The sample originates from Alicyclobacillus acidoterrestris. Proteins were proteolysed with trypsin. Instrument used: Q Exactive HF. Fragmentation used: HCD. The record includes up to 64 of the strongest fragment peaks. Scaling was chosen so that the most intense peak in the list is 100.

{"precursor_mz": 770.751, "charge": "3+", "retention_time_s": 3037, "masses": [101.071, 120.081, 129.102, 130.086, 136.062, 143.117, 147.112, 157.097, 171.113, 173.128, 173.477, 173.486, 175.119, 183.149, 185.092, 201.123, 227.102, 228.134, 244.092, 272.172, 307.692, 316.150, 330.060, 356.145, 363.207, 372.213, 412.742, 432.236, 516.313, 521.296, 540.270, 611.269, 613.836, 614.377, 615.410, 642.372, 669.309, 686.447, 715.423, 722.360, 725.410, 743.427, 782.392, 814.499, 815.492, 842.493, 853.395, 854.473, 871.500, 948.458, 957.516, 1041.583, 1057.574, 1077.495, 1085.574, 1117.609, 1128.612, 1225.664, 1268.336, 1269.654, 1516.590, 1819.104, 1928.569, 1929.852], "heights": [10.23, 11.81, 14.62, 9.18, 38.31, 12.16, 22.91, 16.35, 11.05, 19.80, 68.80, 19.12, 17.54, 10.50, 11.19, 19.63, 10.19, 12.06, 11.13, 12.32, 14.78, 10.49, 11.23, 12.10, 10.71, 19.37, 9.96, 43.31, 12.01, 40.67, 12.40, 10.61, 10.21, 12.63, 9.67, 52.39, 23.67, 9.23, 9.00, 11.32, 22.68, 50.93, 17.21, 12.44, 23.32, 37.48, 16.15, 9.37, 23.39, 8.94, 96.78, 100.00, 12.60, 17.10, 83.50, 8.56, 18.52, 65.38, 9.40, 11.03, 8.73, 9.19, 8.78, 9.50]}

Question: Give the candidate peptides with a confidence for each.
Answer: RFQPITVDQPSPEEALEILK
Confidence: 99%

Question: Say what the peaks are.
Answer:
101.071	Q immonium
120.081	F immonium
129.102	y1-H2O
130.086	y1-NH3
147.112	y1
157.097	int. PS-CO
173.128	int. TV-CO
185.092	int. PS
201.123	int. TV
227.102	int. PE
244.092	int. DQ
316.150	int. TVD
356.145	int. PEE
363.207	b6-H2O 2+
372.213	b6 2+
412.742	b7-H2O 2+
432.236	b3
521.296	y9 2+
540.270	int. PEEAL
611.269	int. PSPEEA
614.377	a5
615.410	y5
642.372	b5
669.309	int. PEEALE
686.447	y6
715.423	a6
725.410	b6-H2O
743.427	b6
814.499	a7
815.492	y7
842.493	b7
957.516	b8
1041.583	y9
1057.574	a9
1085.574	b9
1128.612	y10
1225.664	y11
1269.654	b11

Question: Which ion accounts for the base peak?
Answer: m/z 1041.583: y9, the last 9 residues (PEEALEILK), charge 1+.